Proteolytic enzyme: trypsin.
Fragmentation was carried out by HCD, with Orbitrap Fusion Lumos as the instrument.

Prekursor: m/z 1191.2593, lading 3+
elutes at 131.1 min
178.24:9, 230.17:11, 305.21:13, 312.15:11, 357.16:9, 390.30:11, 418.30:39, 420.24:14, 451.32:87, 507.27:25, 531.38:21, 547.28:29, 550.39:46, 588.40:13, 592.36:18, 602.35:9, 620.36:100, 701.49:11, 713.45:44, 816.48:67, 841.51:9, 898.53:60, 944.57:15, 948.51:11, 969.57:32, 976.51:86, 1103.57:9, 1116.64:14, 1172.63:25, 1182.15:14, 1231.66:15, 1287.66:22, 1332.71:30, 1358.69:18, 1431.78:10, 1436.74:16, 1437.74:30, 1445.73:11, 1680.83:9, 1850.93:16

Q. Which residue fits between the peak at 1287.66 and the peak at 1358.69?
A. Gap: 71.03 | Match: alanine (A) | Residue mass: 71.04

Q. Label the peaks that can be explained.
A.
451.32  y(1)
550.39  y(2)
713.45  y(3)
841.51  y(4)
898.53  y(5)
969.57  y(6)
1116.64  y(7)
1231.66  y(8)
1332.71  y(9)
1431.78  y(10)
420.24  b(1)
507.27  b(2)
620.36  b(3)
816.48  b(5)
976.51  b(6)
1172.63  b(8)
1287.66  b(9)
1358.69  b(10)
1445.73  b(11)
602.35  b(3)-H2O
592.36  a(3)
948.51  a(6)
312.15  internal-PVD
357.16  internal-PVC(+57.02)
305.21  whole tag

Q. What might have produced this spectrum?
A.
- (+304.21)-DSLPVC(+57.02)PVDASGC(+57.02)FTTEVTDFAGQYVK(+304.21): 99%